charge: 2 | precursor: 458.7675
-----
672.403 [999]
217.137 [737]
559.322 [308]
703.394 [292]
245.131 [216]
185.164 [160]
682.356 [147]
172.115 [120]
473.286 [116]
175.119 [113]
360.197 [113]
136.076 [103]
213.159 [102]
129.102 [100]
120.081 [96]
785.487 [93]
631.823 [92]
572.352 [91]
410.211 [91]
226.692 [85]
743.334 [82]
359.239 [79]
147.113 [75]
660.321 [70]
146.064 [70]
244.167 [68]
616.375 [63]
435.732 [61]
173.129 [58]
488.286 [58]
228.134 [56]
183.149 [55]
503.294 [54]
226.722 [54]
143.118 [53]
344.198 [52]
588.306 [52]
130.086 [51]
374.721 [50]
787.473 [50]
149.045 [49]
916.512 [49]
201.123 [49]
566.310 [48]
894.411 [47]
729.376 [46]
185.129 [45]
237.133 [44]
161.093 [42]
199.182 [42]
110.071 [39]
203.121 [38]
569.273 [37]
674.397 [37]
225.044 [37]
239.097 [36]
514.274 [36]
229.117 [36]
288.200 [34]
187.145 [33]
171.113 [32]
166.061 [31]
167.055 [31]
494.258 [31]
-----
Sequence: MILAEAIR, very strong, 99%
Modifications: none | Monoisotopic mass: 915.5212 Da | Precursor mass error: -0.8 ppm | Explained intensity: 42% | Termini: one end was not made by the enzyme
Peaks accounted for: y1 (175.119), internal-LA (185.129), a2 (217.137), b2 (245.131), y2 (288.200), y3 (359.239), y4 (488.286), y5 (559.322), y6 (672.403), y7 (785.487)

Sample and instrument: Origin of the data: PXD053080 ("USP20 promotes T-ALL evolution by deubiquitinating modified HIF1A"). Organism of origin: Homo sapiens. The sample: material: cell lysate immunoprecipitate; genotype: USP20-Flag overexpression; treatment: anti-Flag (USP20-Flag) pull-down. Peptides were generated by digestion with trypsin. Spectra were acquired on Orbitrap Exploris 480. Multiply charged fragments may be listed at their singly charged m/z, since the data were charge-deconvoluted.